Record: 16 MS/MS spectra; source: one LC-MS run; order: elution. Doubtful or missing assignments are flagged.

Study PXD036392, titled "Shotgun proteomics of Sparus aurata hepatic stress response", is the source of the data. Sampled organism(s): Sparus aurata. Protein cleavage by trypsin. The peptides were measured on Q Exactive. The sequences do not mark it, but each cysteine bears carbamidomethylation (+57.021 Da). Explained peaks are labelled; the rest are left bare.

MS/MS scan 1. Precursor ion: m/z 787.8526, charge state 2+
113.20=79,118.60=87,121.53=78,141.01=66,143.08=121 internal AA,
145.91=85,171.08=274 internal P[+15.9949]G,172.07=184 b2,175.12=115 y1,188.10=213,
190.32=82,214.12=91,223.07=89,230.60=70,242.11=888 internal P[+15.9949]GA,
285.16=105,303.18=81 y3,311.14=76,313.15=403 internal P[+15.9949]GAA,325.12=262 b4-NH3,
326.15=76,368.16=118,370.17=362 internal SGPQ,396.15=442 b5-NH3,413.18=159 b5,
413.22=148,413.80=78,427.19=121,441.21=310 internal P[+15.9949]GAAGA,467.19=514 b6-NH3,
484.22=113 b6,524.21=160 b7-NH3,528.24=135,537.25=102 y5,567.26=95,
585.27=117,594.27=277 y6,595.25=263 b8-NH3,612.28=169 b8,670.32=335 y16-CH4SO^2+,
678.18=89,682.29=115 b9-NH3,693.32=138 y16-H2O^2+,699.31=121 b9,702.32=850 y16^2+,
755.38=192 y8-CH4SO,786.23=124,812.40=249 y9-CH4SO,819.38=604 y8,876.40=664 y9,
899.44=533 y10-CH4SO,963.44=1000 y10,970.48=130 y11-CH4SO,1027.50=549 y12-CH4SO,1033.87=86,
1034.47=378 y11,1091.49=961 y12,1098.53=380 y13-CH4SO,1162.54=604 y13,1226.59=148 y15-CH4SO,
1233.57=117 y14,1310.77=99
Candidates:
1. GNP[+15.9949]GAAGASGPQGSM[+15.9949]GAR | 70%
2. other | 30%

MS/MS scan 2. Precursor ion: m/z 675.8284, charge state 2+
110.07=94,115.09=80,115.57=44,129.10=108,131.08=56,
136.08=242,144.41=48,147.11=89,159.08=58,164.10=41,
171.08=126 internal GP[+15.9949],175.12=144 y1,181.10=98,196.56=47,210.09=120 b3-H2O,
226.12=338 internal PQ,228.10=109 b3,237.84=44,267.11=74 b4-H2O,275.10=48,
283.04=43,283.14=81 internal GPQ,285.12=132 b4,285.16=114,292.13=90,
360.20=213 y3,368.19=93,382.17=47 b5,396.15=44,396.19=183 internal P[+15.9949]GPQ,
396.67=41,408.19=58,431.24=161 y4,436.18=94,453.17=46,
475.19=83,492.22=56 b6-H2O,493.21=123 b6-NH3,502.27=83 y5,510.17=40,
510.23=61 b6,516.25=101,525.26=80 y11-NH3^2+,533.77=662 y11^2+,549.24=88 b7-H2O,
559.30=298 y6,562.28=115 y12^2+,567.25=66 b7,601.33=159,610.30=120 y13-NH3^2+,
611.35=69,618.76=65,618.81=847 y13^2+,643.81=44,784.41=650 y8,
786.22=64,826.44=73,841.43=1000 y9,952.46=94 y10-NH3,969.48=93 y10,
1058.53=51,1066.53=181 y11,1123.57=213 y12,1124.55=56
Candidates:
1. GGP[+15.9949]GPQGPQGAAGQR | 90%
Formula: C54H87N21O20
Share of listed intensity explained: 72%

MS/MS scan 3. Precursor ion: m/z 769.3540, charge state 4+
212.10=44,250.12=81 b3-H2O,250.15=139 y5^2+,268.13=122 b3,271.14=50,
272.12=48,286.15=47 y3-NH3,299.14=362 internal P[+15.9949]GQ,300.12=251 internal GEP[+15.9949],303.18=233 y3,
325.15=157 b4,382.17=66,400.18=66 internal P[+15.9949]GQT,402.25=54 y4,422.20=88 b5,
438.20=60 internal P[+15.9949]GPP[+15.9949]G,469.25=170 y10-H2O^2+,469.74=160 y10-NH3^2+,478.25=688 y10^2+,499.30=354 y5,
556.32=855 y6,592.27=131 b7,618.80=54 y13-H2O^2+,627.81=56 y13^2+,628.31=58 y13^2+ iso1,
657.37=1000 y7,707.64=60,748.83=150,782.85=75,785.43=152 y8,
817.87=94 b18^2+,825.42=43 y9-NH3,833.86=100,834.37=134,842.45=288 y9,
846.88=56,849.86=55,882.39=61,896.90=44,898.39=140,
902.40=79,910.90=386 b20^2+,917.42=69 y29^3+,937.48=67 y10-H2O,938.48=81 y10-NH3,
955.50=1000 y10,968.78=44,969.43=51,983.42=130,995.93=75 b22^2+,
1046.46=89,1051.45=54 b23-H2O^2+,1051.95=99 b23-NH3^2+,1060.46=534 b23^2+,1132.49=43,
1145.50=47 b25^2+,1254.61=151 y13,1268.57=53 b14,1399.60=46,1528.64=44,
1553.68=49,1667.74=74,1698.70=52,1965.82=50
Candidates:
1. GPP[+15.9949]GPP[+15.9949]GPP[+15.9949]GSQGHTGHAGEP[+15.9949]GEP[+15.9949]GQTGPVGAR | 70%
2. other | 30%

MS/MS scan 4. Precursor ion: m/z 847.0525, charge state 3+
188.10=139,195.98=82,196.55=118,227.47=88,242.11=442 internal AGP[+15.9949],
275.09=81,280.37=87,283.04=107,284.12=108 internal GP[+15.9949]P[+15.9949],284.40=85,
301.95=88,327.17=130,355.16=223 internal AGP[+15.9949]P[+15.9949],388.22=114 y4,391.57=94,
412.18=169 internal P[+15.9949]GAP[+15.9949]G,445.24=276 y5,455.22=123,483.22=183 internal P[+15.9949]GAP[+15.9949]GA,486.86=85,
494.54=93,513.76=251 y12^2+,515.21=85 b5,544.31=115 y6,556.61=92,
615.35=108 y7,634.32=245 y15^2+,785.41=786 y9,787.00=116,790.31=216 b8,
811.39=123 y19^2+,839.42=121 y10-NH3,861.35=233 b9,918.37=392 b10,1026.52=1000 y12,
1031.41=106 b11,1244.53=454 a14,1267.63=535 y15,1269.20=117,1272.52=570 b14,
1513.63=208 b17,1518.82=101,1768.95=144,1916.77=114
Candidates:
1. GDRGESGMAGP[+15.9949]P[+15.9949]GAP[+15.9949]GAP[+15.9949]GAP[+15.9949]GAVGPSGK | 40%
2. other | 60%

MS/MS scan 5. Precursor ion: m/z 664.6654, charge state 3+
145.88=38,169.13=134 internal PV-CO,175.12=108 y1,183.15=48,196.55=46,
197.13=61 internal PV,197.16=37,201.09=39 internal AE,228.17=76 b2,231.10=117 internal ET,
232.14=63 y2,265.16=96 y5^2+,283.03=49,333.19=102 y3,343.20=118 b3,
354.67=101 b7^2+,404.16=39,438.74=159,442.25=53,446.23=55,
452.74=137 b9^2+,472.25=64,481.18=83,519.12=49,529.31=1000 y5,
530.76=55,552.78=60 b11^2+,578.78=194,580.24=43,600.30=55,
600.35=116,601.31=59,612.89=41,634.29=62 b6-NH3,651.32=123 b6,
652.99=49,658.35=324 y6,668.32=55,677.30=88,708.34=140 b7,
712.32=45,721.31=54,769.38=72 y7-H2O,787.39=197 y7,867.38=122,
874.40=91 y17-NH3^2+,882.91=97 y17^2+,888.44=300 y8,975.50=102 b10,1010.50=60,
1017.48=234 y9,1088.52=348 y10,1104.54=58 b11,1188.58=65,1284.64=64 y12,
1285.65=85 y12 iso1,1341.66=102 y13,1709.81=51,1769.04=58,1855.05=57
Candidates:
1. KVN[+0.9840]GNHGPVAETEEPVTGR | 95%
Formula: C83H134N26O31
Share of listed intensity explained: 70%

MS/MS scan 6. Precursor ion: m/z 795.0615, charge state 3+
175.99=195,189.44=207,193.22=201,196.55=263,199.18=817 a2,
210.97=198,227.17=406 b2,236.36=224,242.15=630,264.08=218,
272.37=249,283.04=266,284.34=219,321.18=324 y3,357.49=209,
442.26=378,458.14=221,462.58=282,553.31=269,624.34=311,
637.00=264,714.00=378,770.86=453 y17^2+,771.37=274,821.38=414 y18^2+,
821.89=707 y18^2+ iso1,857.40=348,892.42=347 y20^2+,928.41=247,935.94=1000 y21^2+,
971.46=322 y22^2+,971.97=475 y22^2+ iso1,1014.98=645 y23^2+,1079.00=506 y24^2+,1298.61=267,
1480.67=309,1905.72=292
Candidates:
1. LLQSASAATAATASSSRN[+0.9840]SSGAASSK | 70%
2. other | 30%

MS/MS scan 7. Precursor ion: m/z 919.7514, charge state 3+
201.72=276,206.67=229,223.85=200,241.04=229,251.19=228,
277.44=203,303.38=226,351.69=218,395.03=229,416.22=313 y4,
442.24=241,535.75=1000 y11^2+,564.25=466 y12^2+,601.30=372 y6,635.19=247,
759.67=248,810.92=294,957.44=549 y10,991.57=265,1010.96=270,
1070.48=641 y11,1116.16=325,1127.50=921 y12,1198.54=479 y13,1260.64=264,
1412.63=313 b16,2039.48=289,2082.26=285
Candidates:
1. GTP[+15.9949]GERGEVGPAGSSGFAGP[+15.9949]P[+15.9949]GADGQP[+15.9949]GAR | 30%
2. other | 70%

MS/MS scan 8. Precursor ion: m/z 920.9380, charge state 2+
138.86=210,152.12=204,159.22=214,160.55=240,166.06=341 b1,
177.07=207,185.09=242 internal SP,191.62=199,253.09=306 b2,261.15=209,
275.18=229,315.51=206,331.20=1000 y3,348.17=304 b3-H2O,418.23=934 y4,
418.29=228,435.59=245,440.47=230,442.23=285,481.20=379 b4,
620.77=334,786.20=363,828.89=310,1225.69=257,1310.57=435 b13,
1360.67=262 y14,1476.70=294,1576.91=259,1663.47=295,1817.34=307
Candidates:
1. [+27.9949]-HSLDTNNEGGSVAISPSK | 40%
2. other | 60%

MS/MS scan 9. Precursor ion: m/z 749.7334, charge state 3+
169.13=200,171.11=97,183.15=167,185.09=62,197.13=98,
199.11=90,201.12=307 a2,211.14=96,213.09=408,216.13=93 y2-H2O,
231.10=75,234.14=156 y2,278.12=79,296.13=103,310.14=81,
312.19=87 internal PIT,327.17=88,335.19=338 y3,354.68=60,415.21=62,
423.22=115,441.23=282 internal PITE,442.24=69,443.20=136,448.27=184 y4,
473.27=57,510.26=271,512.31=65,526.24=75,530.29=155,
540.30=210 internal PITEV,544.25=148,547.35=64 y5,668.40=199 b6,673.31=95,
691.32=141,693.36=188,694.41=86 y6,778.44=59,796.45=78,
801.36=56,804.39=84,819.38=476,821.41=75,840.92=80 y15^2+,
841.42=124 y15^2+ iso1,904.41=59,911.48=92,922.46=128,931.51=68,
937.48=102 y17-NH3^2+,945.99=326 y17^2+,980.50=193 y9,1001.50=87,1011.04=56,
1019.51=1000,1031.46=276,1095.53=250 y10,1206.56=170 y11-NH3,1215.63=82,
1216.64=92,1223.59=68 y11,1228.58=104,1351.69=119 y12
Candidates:
1. DIKPITEVKQN[+0.9840]GNDFVITSK | 98%
Formula: C99H163N25O34
Share of listed intensity explained: 36%

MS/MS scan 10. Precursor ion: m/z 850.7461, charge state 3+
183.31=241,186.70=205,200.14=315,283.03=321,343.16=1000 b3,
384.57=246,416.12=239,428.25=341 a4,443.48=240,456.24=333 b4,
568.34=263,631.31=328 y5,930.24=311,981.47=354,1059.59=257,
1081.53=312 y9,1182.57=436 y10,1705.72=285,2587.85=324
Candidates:
1. IDNIVQVN[+0.9840]GNHYTSSIYQEAQR | 45%
2. IDNIVQVNGN[+0.9840]HYTSSIYQEAQR | 10%
3. other | 45%

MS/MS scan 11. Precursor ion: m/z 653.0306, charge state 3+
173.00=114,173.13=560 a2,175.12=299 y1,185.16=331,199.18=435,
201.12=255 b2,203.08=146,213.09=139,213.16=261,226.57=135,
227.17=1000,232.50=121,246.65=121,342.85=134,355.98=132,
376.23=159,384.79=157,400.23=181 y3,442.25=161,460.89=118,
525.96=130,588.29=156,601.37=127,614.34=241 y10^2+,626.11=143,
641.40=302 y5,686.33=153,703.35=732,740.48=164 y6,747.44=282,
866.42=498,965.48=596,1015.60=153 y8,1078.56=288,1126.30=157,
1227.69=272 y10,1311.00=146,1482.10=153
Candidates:
1. TVAMALAAPDQFVLKPQR via the M+1 peak | 90%
Formula: C88H146N24O24S
Share of listed intensity explained: 25%

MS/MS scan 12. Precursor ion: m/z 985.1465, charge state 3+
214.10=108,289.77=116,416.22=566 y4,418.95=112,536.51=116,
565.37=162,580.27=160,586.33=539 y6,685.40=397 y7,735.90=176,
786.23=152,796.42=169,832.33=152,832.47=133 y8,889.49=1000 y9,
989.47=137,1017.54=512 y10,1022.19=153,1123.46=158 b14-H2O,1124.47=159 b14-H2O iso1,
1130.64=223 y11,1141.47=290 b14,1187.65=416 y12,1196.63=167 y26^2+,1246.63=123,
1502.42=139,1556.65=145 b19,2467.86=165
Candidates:
1. GSSGESGPP[+15.9949]GPSGAP[+15.9949]GTSGPLGLQGFVGLP[+15.9949]GAR | 30%
2. other | 70%

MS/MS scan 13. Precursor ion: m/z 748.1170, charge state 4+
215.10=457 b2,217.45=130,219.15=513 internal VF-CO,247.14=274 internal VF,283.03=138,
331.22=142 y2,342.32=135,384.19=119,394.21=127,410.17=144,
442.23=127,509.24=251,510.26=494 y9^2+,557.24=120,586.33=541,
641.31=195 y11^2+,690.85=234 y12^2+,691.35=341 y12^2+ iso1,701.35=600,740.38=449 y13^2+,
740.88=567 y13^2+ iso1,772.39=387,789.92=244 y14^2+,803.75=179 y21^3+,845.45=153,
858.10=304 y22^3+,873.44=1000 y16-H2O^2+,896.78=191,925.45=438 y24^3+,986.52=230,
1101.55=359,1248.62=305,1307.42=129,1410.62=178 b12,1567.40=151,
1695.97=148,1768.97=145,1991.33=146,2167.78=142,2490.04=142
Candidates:
1. DVSDYFNRDLGQVVVFDATNTTAERR via the M+1 peak | 90%
Formula: C128H198N38O45
Share of listed intensity explained: 54%

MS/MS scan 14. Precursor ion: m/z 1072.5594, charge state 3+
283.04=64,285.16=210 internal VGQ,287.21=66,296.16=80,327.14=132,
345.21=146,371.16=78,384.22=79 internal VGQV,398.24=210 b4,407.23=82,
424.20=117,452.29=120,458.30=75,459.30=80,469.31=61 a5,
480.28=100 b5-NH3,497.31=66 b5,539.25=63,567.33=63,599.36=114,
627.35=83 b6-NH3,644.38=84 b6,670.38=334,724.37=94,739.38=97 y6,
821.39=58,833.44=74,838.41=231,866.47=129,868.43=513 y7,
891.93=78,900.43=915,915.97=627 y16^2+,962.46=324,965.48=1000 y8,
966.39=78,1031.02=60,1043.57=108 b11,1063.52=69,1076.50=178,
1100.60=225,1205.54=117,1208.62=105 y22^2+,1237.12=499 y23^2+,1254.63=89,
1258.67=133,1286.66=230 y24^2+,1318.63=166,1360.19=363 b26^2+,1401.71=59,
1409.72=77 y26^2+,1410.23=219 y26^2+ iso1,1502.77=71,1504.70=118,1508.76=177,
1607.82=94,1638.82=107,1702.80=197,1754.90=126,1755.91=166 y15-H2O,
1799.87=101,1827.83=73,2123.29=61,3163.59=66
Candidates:
1. LVGQVFVGGSVINDGPVRVLEDPENQPQPR | 90%
Formula: C141H227N41O45
Share of listed intensity explained: 45%

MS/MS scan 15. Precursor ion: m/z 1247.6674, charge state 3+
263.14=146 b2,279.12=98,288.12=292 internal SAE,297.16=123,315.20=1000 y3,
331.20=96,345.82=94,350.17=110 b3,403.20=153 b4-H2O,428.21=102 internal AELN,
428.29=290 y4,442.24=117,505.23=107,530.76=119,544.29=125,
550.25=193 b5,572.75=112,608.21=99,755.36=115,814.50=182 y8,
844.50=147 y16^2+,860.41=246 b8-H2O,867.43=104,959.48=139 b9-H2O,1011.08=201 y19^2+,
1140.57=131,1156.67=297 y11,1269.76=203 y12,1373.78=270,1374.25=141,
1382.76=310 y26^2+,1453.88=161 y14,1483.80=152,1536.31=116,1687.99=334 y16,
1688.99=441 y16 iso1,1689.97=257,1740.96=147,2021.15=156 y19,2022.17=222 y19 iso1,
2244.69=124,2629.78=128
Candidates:
1. YVSAELNTVGLQTQTN[+0.9840]GYLPHAILGWVTTALLPAK | 85%
2. other | 15%
Formula: C172H270N42O51
Share of listed intensity explained: 66%

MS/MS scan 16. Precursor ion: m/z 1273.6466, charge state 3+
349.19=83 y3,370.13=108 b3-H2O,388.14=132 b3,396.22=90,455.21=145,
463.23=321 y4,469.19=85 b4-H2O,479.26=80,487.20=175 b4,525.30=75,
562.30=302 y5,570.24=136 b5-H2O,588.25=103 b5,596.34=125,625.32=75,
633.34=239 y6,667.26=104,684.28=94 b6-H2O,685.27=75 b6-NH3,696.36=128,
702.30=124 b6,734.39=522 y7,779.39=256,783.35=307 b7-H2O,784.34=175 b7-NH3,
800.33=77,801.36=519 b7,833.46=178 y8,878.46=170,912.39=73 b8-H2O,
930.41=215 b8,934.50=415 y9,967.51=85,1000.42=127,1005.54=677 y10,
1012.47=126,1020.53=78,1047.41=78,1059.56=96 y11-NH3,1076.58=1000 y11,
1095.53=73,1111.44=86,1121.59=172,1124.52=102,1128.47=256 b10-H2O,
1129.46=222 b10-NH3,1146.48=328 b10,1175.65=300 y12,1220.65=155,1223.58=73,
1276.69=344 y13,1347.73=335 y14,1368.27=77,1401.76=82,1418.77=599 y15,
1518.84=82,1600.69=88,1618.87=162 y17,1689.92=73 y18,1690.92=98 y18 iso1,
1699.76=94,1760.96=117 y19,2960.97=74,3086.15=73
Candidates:
1. EEEVTNVESEP[+15.9949]EVEVAATVAATVAATVAATVTAVNMAK via the M+1 peak | 90%
Formula: C161H269N41O63S
Share of listed intensity explained: 75%